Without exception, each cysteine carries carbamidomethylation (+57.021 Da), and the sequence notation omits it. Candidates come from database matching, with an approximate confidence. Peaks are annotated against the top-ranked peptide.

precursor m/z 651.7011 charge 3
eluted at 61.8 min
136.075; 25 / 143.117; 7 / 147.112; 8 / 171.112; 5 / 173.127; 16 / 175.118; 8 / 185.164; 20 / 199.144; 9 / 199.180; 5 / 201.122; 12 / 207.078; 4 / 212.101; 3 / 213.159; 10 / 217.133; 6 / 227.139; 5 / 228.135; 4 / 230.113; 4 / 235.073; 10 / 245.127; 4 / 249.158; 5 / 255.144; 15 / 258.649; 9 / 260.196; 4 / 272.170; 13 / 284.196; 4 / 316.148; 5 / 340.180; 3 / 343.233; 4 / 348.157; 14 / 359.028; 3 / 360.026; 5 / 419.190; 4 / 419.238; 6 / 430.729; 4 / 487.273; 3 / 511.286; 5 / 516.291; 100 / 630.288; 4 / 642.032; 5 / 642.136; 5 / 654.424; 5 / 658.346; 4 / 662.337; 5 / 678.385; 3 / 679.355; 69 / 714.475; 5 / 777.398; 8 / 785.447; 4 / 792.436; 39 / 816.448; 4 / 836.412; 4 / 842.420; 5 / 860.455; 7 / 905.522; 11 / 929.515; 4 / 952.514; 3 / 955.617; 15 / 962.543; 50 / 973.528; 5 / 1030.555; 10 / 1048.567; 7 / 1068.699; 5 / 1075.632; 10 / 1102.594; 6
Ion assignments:
m/z 136.075: immonium Y
m/z 143.117: internal IG-CO
m/z 171.112: internal IG
m/z 175.118: y1
m/z 185.164: a2
m/z 212.101: internal QT-H2O
m/z 213.159: b2
m/z 217.133: internal PF-CO
m/z 228.135: internal VQ
m/z 230.113: internal QT
m/z 245.127: internal PF
m/z 255.144: y2-NH3
m/z 258.649: y4 2+
m/z 272.170: y2
m/z 284.196: internal IGL
m/z 340.180: y5 2+
m/z 419.238: y3
m/z 511.286: b5-H2O
m/z 516.291: y4
m/z 679.355: y5
m/z 792.436: y6
m/z 860.455: b8-H2O
m/z 905.522: y7
m/z 962.543: y8
m/z 973.528: b9-H2O
m/z 1030.555: b10-H2O
m/z 1048.567: b10
m/z 1075.632: y9
Peptide candidates:
1) LVQTSFTTIGLLYPFPR: 0.99
Mods: none
Chemical formula: C94H145N21O24
Calculated mass: 1952.0771 Da
Error: +2.2 ppm
Stretches of unproven order: L1-V2, Q3-T8

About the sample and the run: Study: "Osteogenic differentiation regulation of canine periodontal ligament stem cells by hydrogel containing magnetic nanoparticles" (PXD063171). Species: Canis lupus lupus. Proteolytic enzyme: trypsin. The instrument in this experiment was Q Exactive.